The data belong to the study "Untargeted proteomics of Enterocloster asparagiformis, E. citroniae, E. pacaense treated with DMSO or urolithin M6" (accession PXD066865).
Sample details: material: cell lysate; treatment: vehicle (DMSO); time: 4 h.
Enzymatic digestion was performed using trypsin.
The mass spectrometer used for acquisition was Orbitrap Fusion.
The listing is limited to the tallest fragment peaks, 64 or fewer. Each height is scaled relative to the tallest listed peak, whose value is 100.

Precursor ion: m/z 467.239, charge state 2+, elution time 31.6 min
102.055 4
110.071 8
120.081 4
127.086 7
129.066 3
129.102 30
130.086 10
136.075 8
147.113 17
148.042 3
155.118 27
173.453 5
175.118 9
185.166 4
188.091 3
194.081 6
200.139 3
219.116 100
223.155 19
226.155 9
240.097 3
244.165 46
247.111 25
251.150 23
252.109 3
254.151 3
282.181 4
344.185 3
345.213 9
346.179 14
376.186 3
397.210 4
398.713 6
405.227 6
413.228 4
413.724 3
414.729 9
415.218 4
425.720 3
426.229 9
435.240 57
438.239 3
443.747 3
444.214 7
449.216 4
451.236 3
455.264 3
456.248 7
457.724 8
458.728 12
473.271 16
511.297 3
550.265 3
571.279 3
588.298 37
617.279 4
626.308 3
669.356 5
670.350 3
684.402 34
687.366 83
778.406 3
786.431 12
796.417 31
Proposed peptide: M[Oxidation]VVDQTPK
Estimated confidence: confident
Mods: oxidation on M1
Chemical formula: C39H68N10O14S
Bond coverage: 7 of 7
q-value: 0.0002
Source protein: Uncharacterized protein (CLOSTASPAR_05516, C0D8B8)
Protein positions: 70-77
Peak annotations: y1 at 147.11, y2 at 244.17, y3 at 345.21, y4 at 473.27, y5 at 588.30, y6 at 687.37, y6^2 at 344.19, y7 at 786.43, b2 at 247.11, b3 at 346.18, y1-18 at 129.10, y1-17 at 130.09, y2-18 at 226.16, y4-18 at 455.26, y4-17 at 456.25, y6-18 at 669.36, b3-64 at 282.18, b4-64 at 397.21, a2 at 219.12, precursor-64^2 at 435.24, precursor-17^2 at 458.73